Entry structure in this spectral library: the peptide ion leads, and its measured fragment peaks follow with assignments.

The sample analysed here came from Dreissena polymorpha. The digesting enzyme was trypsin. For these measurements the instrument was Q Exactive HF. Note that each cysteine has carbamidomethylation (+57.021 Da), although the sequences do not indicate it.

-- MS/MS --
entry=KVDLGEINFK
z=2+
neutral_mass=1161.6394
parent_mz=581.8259
peak_mz    rel. int.  Ion
84.045     99         immonium E-18
84.081     826        immonium K-17
86.097     636        immonium L/I
87.056     47         immonium N
88.040     25         immonium D
99.056     39
101.071    57
101.108    75         a1
102.055    63         immonium E
110.071    167
120.081    372        immonium F
127.087    152
129.102    999        y1-18
130.066    20
130.086    118        y1-17
133.043    22
136.075    263
147.112    177        y1
157.134    81
158.092    20
159.092    42
170.060    21
173.128    44
175.119    166
183.149    100
185.129    25
187.087    44
191.118    41
197.128    40
199.109    24
199.180    42
200.141    21
201.123    53
210.159    41         b2-18
211.144    53         b2-17
219.112    86
228.135    45
230.129    65
246.155    110
258.123    38
275.208    43
290.149    60
294.181    67         y2
391.201    22         y3-17
408.224    100        y3
415.181    63         internal-DLGE
440.696    22
521.307    49         y4
645.336    19
707.374    91         y6
761.374    103
789.402    20
806.445    20
820.452    57         y7
869.471    20         b8
872.452    20
874.457    22
916.464    44
935.483    187        y8
945.490    60
965.487    21
1016.538   23         b9
1034.552   91         y9
1035.540   44
Conf.: 0.99

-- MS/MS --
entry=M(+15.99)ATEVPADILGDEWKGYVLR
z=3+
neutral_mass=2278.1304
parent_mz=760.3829
peak_mz    rel. int.  Ion
159.091    92         immonium W
169.098    132        internal-PA
169.133    148
175.119    273        y1
191.085    459        a2
201.123    119        internal-EV-28
203.102    71         internal-TE-28
204.081    130
213.086    163        internal-TE-18
217.136    94
219.080    700        b2
226.118    90
229.119    84         internal-EV
231.097    242        internal-TE
232.075    117
256.128    65         b3-64
284.124    999        internal-PAD
288.201    91         y2
302.116    150        b3-18
303.111    191
312.154    71
320.126    125        b3
369.213    330
387.269    78         y3
397.208    425        internal-EVPA
431.157    179        b4-18
449.169    169        b4
482.296    80
484.237    69         b5-64
510.288    118        internal-PADIL
530.227    82         b5-18
607.359    385        y5
611.813    64         y10^2
648.334    64
668.359    115        y11^2
682.340    68
696.422    64
724.897    105        y12^2
735.455    187        y6
782.406    78         y13^2
782.919    115
789.390    69
811.387    82
817.925    66         y14^2
818.426    100        y14^2 13C
866.455    579        y15^2
902.464    69
916.493    108
921.531    236        y7
1033.510   139
1050.574   287        y8
1148.544   175
1165.602   155        y9
1202.551   93
1219.578   138
1222.620   971        y10
1290.617   167
1295.667   132
1335.703   537        y11
1448.793   142        y12
1449.772   92
1563.821   68         y13
1634.843   68         y14
1731.899   186        y15
Conf.: 0.99

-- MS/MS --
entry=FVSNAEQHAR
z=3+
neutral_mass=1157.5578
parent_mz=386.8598
peak_mz    rel. int.  Ion
84.045     51         immonium E-18
84.081     183
86.097     57
87.056     29         immonium N
88.040     15
102.055    20         immonium E
103.054    13
110.072    147        immonium H
112.087    13         immonium R-17
115.051    45
115.086    12
120.081    999        immonium F
127.087    14
129.102    169
130.087    56
136.076    77
141.066    12
147.112    46
157.061    66
158.092    33         y1-17
167.045    12
173.092    16
174.087    15         internal-SN-28
175.103    12
175.119    178        y1
185.055    42
187.108    15         internal-VS
196.071    12
202.083    129        internal-SN
207.645    15
213.128    20
213.153    39
219.149    251        a2
228.097    36
239.113    12
246.155    100        y2
247.139    16
247.629    12         y4-17^2
249.097    12
256.094    15
267.109    11
273.118    17         internal-SNA
303.213    34
311.656    20         y5-18^2
355.234    13
356.180    13         y6^2
357.139    17
366.189    12         y3-17
383.215    91         y3
402.176    12
448.198    16
494.249    42         y4-17
498.337    15
511.273    146        y4
605.274    14
622.304    15         y5-18
623.290    14         y5-17
640.317    78         y5
650.294    16
711.352    135        y6
721.337    14
808.365    14         y7-17
825.391    16         y7
836.354    14
Conf.: 0.99